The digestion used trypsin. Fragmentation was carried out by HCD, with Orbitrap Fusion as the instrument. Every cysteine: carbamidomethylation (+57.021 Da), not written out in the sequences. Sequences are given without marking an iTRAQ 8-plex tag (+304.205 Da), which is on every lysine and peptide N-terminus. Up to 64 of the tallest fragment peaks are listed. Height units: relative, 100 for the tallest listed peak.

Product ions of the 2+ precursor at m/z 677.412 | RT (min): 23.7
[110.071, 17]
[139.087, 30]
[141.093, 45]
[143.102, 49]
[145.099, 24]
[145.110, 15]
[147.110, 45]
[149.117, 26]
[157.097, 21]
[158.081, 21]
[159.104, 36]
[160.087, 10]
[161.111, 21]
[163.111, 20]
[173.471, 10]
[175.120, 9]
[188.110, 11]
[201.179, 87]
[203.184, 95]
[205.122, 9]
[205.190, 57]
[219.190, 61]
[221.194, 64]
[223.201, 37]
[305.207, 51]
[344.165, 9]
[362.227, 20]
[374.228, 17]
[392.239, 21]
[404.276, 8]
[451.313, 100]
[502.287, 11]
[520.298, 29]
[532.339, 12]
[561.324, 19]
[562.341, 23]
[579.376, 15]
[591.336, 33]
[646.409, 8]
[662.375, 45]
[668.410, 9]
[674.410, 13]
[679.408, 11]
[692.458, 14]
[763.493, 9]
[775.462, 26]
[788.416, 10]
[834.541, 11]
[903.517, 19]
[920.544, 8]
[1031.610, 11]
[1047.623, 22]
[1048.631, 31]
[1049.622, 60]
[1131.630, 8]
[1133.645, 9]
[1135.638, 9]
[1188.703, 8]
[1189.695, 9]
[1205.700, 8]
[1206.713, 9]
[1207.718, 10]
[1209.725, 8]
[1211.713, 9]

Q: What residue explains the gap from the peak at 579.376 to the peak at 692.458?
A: Gap: 113.082 | Match: leucine or isoleucine (L/I) | Residue mass: 113.084

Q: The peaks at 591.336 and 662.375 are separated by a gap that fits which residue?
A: Gap: 71.039 | Match: alanine (A) | Residue mass: 71.037

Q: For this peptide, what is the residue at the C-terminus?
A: K, that is, lysine.

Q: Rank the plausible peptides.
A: SQAALQK
How sure: 99%
Alternative assignments: nothing close

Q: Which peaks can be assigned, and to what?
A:
451.31,y1
662.38,b4
591.34,b3
520.30,b2
775.46,b5
562.34,y2-NH3
392.24,b1
903.52,b6
579.38,y2
692.46,y3
834.54,y5
502.29,b2-H2O
668.41,parent-H2O++
763.49,y4

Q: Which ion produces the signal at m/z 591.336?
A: The peak at m/z 591.336 belongs to b3, i.e. the first 3 residues (SQA), charge 1+.

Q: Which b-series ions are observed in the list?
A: b1, b2, b3, b4, b5 and b6.

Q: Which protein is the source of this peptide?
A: MICOS complex subunit MIC13 (MICOS13, A1XQR7), residues 37 to 43 (shared; other genes: 3).